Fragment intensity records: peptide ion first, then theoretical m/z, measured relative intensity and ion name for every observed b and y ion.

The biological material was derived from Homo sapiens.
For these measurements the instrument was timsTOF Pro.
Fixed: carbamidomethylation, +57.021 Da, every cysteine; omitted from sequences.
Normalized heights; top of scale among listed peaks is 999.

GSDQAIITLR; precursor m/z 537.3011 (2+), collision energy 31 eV
260.088 297 b3
288.203 232 y2
388.146 232 b4
389.251 354 y3
459.183 269 b5
502.335 899 y4
572.267 170 b6
615.419 999 y5
685.352 77 b7
686.456 905 y6
814.515 188 y7
929.541 262 y8
1016.573 116 y9

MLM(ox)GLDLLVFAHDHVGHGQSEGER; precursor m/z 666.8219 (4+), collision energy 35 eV
245.132 412 b2
361.183 233 y3
490.226 361 y4
528.247 539 y10++
577.258 277 y5
596.776 397 y11++
654.290 653 y12++
677.300 303 b6
705.316 346 y6
722.819 387 y13++
758.338 219 y14++
762.338 343 y7
831.872 999 y15++
881.406 850 y16++
883.442 478 b16++
899.397 558 y8
903.468 292 b8
937.948 295 y17++
956.418 168 y9
994.490 157 y18++
1052.004 539 y19++
1055.486 226 y10
1108.546 106 y20++
1192.545 153 y11

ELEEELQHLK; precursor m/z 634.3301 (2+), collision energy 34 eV
525.314 843 y4
638.398 677 y5
743.346 552 b6
767.441 958 y6
896.484 999 y7
1025.526 978 y8
1121.547 520 b9

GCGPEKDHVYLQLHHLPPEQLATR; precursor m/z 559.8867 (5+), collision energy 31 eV
347.204 999 y3
460.288 245 y4
490.716 235 b9++
588.346 428 y5
628.790 432 b11++
692.819 432 b12++
717.389 514 y6
744.298 658 b7
749.361 634 b13++
817.891 418 b14++
911.495 255 y8
980.425 370 b9
991.489 48 b17++
1168.566 317 b20++
1256.573 168 b11

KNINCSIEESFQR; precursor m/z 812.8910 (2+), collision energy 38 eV
356.229 306 b3
450.246 731 y3
537.278 512 y4
630.303 375 b5
666.321 412 y5
717.335 705 b6
795.363 568 y6
830.419 456 b7
959.461 312 b8
995.479 450 y8
1155.510 999 y9
1269.553 593 y10
1382.637 56 y11

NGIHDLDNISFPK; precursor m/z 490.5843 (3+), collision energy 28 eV
244.166 551 y2
391.234 999 y3
478.266 707 y4
537.242 532 b5
591.350 493 y5
705.393 266 y6
765.353 642 b7
820.420 136 y7
879.396 661 b8
1048.531 558 y9

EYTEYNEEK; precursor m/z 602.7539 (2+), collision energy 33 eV
293.113 424 b2
405.198 598 y3
519.241 513 y4
682.304 999 y5
811.347 397 y6
912.395 397 y7
1075.458 208 y8

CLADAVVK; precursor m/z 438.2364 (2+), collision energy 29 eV
274.122 999 b2
416.287 339 y4
460.186 695 b4
531.223 719 b5
531.314 532 y5
602.351 929 y6
715.435 427 y7

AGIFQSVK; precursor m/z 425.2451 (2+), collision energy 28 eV
242.150 120 b3
246.181 163 y2
333.213 426 y3
389.218 124 b4
461.272 311 y4
608.340 999 y5
721.424 411 y6
778.446 611 y7

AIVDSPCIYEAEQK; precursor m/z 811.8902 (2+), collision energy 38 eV
399.224 638 b4
404.214 390 y3
475.251 751 y4
486.256 510 b5
583.309 517 b6
604.294 602 y5
767.357 432 y6
880.441 737 y7
1019.487 290 b9
1137.525 999 y9
1219.566 290 b11
1224.557 510 y10
1339.583 319 y11
1438.652 333 y12